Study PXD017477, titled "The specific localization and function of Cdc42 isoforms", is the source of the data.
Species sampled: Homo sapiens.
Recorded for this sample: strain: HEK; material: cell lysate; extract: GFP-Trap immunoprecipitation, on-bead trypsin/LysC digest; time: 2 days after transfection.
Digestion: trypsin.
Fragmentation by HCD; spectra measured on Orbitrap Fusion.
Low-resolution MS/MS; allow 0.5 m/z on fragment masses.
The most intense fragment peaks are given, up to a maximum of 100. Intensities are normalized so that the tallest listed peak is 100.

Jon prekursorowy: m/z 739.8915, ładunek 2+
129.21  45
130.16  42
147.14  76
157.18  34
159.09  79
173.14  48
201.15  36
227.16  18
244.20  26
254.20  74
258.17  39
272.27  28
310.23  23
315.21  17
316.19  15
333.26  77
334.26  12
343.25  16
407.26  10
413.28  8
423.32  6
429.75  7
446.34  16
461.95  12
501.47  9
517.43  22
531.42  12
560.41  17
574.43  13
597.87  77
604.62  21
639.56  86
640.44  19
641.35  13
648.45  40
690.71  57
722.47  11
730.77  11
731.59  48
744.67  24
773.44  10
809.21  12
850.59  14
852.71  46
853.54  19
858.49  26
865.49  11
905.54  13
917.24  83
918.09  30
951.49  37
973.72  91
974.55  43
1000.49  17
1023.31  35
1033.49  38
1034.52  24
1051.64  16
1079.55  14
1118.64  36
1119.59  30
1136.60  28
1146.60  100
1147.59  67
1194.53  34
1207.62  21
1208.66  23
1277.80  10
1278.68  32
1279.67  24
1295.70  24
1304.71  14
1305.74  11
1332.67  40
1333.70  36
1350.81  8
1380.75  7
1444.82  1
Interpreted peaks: 1146.60 b10, 973.72 y7, 159.09 W immonium, 333.26 y2, 147.14 y1, 254.20 b3-H2O, 1147.59 b10 13C, 690.71 y11^2, 173.14 a2, 129.21 y1-H2O, 974.55 y7 13C, 1332.67 b11, 1033.49 b9, 201.15 b2, 1333.70 b11 13C, 1278.68 y10, 272.27 b3, 1136.60 y8, 244.20 a3, 858.49 y6, 1279.67 y10 13C, 1034.52 b9 13C, 517.43 b9^2, 1207.62 y9, 604.62 y9^2, 315.21 a4 or y2-H2O, 446.34 y3, 343.25 b4, 1304.71 a11, 574.43 y4, 905.54 b8, 730.77 parent-H2O^2, 429.75 y6^2
Call: VTAAYDRQQLWK, probability 99%
Precursor error: +0.5 ppm | Intensity explained: 53% | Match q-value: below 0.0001 | From protein: Ras GTPase-activating-like protein IQGAP3 (IQGAP3, Q86VI3) | Precursor neutral mass: 1477.768 Da